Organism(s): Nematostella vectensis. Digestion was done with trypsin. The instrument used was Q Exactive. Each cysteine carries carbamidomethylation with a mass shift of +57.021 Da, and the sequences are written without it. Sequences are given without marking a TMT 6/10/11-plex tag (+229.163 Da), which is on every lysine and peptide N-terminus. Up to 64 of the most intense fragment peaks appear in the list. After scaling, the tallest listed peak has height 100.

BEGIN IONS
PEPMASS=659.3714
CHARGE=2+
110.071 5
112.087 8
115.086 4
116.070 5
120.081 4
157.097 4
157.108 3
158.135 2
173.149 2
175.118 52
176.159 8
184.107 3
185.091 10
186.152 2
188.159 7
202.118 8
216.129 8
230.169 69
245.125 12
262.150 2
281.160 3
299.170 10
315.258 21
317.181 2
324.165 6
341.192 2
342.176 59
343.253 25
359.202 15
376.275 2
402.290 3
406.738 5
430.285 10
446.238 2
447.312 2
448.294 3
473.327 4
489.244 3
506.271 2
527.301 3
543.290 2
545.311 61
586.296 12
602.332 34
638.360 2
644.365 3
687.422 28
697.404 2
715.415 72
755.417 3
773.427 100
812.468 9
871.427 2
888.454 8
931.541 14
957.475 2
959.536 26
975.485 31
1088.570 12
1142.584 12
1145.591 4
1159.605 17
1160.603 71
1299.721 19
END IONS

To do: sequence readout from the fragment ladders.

Taking the precursor at m/z 659.3714 with its charge of 2+, we get a neutral mass of 1316.728 Da.

y series | from C-terminus | start H2O + H+ (19.018):
y1 175.118: +156.100 = R
y2 262.150: +87.032 = S
y3 359.202: +97.052 = P
y4 506.271: +147.069 = F
y? 773.427: +267.156 = an open gap
y? 888.454: +115.027 = D
y? 975.485: +87.031 = S
Subtract the last y ion from the whole peptide (MH+): 342.25 = L/I with the terminal +229.16

Starting from a proton (1.007), the b series reads from the N-terminus:
b1 343.253: +342.246 = L/I with the terminal +229.16
b2 430.285: +87.032 = S
b3 545.311: +115.026 = D
b4 602.332: +57.021 = G
b5 715.415: +113.083 = L/I
b6 812.468: +97.053 = P
b7 959.536: +147.068 = F
Delta (MH+ - H2O - last b): 340.19 = an open gap

So the match is LSDGLPFPSR, and its mass works out to 1316.729 Da. Note that the steps do not separate L from I.

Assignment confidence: secure
Peak identities: 773.427 y(7) | 715.415 b(5) | 230.169 intact tag | 545.311 b(3) | 342.176 y(3)-NH3 | 175.118 y(1) | 602.332 b(4) | 975.485 y(9) | 687.422 a(5) | 959.536 b(7) | 343.253 b(1) | 315.258 a(1) | 359.202 y(3) | 931.541 a(7) | 586.296 y(5)-NH3 | 245.125 y(2)-NH3 | 185.091 internal PS | 430.285 b(2) | 812.468 b(6) | 112.087 Imm-R-NH3 | 888.454 y(8) | 120.081 Imm-F | 157.097 internal PS-CO | 157.108 y(1)-H2O | 755.417 y(7)-H2O | 489.244 y(4)-NH3 | 402.290 a(2) | 527.301 b(3)-H2O | 506.271 y(4) | 697.404 b(5)-H2O | 262.150 y(2) | 957.475 y(9)-H2O | 871.427 y(8)-NH3 | 341.192 y(3)-H2O